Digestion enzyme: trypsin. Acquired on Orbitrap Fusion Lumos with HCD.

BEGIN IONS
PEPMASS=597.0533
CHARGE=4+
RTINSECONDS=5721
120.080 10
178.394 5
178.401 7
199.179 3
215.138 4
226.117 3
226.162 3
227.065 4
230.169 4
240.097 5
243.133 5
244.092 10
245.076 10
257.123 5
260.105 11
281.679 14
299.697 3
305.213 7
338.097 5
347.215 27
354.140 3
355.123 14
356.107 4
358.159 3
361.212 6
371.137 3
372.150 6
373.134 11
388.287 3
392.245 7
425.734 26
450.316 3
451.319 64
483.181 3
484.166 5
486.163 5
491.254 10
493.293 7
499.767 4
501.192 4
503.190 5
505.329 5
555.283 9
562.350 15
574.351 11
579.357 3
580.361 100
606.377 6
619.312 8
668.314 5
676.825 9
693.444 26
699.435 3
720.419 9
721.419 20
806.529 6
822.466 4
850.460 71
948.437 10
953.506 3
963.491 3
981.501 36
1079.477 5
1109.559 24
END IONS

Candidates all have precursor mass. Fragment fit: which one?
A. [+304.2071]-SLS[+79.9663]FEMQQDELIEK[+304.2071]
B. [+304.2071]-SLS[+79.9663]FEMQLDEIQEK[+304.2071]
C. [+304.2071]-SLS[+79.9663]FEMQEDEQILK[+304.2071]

Choice A ([+304.2071]-SLS[+79.9663]FEMQQDELIEK[+304.2071]). b and y ions matched to peaks: 9 for A, 7 for B and 6 for C.

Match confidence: very strong
What each peak is: Imm-F = 120.080 | int(EL-CO) = 215.138 | y1++ = 226.162 | int(DE-H2O) = 227.065 | int(EL) = 243.133 | int(QD) = 244.092 | int(DE) = 245.076 | int(QQ) = 257.123 | int(MQ) = 260.105 | y2-H2O++ = 281.679 | intact tag = 305.213 | int(QDE-H2O) = 355.123 | int(DEL) = 358.159 | int(QQD) = 372.150 | int(QDE) = 373.134 | b1 = 392.245 | y1 = 451.319 | int(QQDE) = 501.192 | int(MQQD) = 503.190 | b2 = 505.329 | y2-H2O = 562.350 | b3-H3PO4 = 574.351 | y2 = 580.361 | y3 = 693.444 | b4-H3PO4 = 721.419 | y4 = 806.529 | b5-H3PO4 = 850.460 | b5 = 948.437 | b6-H3PO4 = 981.501 | b6 = 1079.477 | b7-H3PO4 = 1109.559